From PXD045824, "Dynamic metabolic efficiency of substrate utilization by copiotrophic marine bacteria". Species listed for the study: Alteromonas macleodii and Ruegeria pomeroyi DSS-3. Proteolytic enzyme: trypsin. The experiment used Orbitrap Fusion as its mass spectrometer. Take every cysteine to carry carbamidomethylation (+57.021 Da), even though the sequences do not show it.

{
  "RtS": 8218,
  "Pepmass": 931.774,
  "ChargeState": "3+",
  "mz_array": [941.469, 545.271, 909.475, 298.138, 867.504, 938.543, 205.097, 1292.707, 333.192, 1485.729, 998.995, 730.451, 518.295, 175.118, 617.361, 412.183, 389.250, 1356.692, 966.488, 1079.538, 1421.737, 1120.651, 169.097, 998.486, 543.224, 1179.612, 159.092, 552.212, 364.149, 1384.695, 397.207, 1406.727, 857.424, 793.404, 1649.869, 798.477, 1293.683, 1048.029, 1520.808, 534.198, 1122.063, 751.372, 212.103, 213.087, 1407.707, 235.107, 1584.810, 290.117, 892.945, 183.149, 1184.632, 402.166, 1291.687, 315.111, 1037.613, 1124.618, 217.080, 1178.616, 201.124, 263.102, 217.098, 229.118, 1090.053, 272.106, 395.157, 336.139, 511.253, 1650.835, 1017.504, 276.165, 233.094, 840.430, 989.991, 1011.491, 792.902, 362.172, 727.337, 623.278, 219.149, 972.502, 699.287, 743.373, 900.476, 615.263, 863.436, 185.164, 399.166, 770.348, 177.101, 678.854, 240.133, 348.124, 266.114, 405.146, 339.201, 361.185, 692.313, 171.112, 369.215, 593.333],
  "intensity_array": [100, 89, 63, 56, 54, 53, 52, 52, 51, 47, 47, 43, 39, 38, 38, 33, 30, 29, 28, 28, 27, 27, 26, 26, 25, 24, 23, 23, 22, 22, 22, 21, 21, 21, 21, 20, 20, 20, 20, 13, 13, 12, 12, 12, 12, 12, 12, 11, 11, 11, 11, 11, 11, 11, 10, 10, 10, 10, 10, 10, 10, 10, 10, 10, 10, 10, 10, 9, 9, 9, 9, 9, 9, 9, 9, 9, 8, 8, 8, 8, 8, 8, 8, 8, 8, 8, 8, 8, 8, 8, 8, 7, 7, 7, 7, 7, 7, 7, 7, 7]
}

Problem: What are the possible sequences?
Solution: FGMTDFVNPAEVEGDM(+15.99)VAHLVELTR
P(correct): 0.99
Also possible: none

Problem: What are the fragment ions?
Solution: y(1) (175.118); a(2) (177.101); b(2) (205.097); int. GMT-H2O (272.106); y(2) (276.165); int. GMT (290.117); int. PAE (298.138); b(3) (336.139); int. MTD (348.124); int. FVN (361.185); int. DFV (362.172); int. TDF (364.149); y(3) (389.250); int. PAEV (397.207); int. GMTD (405.146); int. NPAE (412.183); y(4) (518.295); b(5)-H2O (534.198); b(5) (552.212); y(5) (617.361); y(12)++ (678.854); b(6) (699.287); y(6) (730.451); y(13)++ (743.373); y(14)++ (792.902); y(15)++ (857.424); y(7) (867.504); y(16)++ (892.945); y(17)-CH4SO++ (909.475); y(8) (938.543); y(17)++ (941.469); y(18)-CH4SO++ (966.488); y(18)-NH3++ (989.991); y(18)++ (998.486); y(18)++ isotope (998.995); y(9) (1037.613); y(19)++ (1048.029); y(10)-CH4SO (1120.651); y(10) (1184.632); y(12) (1356.692); y(13)-CH4SO (1421.737); y(13) (1485.729); y(14)-CH4SO (1520.808); y(14) (1584.810)
Probably mixed in: GSEVGAHILSGAVLDPCGLDALIPDWK, 3+, precursor 930.81. Ions: y(2) (333.192); y(4) (545.271); b(8) (751.372); b(13) (1178.616); y(12) (1384.695); b(15) (1406.727)